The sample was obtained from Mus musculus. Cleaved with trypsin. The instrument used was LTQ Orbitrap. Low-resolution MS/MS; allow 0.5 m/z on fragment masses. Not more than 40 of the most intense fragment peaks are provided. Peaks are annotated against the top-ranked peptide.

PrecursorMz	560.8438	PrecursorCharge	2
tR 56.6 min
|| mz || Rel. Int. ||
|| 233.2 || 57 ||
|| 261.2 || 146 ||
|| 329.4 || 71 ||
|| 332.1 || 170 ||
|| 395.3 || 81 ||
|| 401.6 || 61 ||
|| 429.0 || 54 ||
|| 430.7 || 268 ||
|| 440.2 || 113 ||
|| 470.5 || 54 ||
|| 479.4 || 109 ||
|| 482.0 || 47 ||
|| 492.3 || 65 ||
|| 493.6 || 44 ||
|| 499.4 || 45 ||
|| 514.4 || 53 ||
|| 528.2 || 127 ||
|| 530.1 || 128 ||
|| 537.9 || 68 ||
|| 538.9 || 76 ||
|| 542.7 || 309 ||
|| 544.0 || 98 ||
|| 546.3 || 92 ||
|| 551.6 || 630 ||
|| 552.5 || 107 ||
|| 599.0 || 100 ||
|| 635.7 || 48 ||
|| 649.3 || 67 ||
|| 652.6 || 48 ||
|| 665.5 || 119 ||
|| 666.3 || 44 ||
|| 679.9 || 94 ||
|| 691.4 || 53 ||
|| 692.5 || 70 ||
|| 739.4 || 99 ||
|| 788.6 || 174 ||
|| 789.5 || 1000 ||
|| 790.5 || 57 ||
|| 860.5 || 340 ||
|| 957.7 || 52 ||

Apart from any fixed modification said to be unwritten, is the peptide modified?
Yes, a heavy SILAC label on R10.

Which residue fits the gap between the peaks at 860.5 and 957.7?
The gap is 97.2, which matches proline (P), residue mass 97.1.

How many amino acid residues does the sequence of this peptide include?
A total of 10 residues.

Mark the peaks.
a2 = 233.2, b2 = 261.2, b3 = 332.1, y7++ = 395.3, y8++ = 430.7, y9++ = 479.4, y4 = 492.3, precursor-H2O++ = 551.6, y6 = 692.5, y7 = 789.5, y7 isotope = 790.5, y8 = 860.5, y9 = 957.7

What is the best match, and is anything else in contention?
YPAPSLVIVR(+6.02)
Confidence: 0.98

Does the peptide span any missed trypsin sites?
No, none.

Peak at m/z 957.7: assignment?
Assignment for m/z 957.7: y9, i.e. the last 9 residues (PAPSLVIVR), charge 1+.